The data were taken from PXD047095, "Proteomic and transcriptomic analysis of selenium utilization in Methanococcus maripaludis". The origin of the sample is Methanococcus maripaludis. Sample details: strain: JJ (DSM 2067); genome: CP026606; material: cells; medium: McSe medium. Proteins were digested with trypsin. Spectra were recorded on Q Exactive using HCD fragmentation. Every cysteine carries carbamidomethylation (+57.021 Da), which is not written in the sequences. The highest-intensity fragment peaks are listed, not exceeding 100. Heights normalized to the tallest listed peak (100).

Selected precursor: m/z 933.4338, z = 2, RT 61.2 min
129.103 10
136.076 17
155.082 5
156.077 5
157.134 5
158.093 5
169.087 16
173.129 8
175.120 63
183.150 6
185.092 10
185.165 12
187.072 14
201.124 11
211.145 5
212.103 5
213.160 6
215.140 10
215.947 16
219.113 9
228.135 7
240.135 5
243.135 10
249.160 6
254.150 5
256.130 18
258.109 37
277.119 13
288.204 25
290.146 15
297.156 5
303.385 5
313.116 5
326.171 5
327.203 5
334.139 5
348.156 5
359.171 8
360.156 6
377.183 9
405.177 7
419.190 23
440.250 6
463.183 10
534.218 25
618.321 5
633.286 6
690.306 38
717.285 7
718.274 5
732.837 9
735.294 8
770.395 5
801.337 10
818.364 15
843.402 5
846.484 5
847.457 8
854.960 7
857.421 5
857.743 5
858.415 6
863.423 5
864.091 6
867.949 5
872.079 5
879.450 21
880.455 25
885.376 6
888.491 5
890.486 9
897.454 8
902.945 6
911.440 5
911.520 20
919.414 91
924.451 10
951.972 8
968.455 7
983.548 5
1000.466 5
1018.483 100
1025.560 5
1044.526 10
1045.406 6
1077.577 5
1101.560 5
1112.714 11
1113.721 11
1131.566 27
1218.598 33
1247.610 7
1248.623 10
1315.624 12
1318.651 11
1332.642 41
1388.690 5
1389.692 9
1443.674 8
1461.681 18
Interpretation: ADAFENSIVTQGVDEDR
Conf.: near certain
Chemical formula: C77H120N22O32
Calculated mass: 1864.8439 Da
Mass error: +4.9 ppm
Explained intensity: 56%
Bond coverage: 15 of 16
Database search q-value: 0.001
Precursor neutral mass: 1864.853 Da
Specificity: one end was not made by the enzyme
Assignments: 158.093 = y1-NH3; 173.129 = SI-CO internal; 175.120 = y1; 185.165 = IV-CO internal; 187.072 = b2; 201.124 = SI internal; 213.160 = IV internal; 219.113 = AF internal; 258.109 = b3; 277.119 = FE internal; 290.146 = y2; 334.139 = DAF internal; 348.156 = AFE internal; 377.183 = a4; 405.177 = b4; 419.190 = y3; 463.183 = DAFE internal; 534.218 = b5; 633.286 = y5; 690.306 = y6; 717.285 = b7-H2O; 718.274 = b7-NH3; 735.294 = b7; 801.337 = y7-NH3; 818.364 = y7; 919.414 = y8; 1000.466 = y9-H2O; 1018.483 = y9; 1131.566 = y10; 1218.598 = y11; 1315.624 = b13-NH3; 1332.642 = b13; 1443.674 = y13-H2O; 1461.681 = y13